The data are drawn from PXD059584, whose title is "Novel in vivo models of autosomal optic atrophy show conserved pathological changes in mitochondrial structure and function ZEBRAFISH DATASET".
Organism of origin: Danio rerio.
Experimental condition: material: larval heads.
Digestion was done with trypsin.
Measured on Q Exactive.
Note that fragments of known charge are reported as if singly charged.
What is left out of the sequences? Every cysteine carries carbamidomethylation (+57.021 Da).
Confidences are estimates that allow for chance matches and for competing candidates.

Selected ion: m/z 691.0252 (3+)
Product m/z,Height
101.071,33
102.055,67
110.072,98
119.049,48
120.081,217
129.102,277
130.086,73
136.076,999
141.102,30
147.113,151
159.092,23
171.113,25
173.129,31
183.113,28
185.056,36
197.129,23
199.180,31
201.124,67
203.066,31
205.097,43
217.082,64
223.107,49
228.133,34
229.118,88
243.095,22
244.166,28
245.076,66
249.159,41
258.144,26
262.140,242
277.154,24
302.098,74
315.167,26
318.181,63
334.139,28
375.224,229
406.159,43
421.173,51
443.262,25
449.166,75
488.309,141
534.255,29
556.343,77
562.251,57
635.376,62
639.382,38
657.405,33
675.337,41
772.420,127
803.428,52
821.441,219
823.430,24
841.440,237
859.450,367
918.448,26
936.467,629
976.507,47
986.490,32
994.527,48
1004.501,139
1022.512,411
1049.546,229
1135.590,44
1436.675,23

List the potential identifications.
KLGGSLTDSYLDEGFLLDK (confident, 99%)

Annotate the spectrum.
  147.113 y1+
  262.140 y2+
  375.224 y3+
  488.309 y4+
  635.376 y5+
  821.441 y7+
  936.467 y8+
  1049.546 y9+
  443.262 b5+
  556.343 b6+
  772.420 b8+
  859.450 b9+
  1022.512 b10+
  1135.590 b11+
  129.102 y1-H2O+
  130.086 y1-NH3+
  803.428 y7-H2O+
  918.448 y8-H2O+
  141.102 b3-H2O++
  639.382 b7-H2O+
  841.440 b9-H2O+
  1004.501 b10-H2O+
  994.527 a10+
  171.113 internal-LG
  173.129 internal-SL-CO
  183.113 internal-SL-H2O
  185.056 internal-DS-H2O
  201.124 internal-SL
  203.066 internal-DS
  205.097 internal-GF
  217.082 internal-TD
  228.133 internal-LGG
  229.118 internal-LD
  245.076 internal-DE
  249.159 internal-YL-CO
  258.144 internal-GSL
  277.154 internal-YL
  302.098 internal-DEG
  315.167 internal-LGGS
  318.181 internal-GFL
  334.139 internal-EGF
  449.166 internal-DEGF
  102.055 imm E
  120.081 imm F
  136.076 imm Y

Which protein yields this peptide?
T-complex protein 1 subunit beta (cct2, Q6PBW6), residues 204 to 222.

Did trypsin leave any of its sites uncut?
1; cleavage was missed after K1.

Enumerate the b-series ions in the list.
b5, b6, b8, b9, b10 and b11.

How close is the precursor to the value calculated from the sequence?
The expected m/z is 691.0246, making the error +0.8 ppm.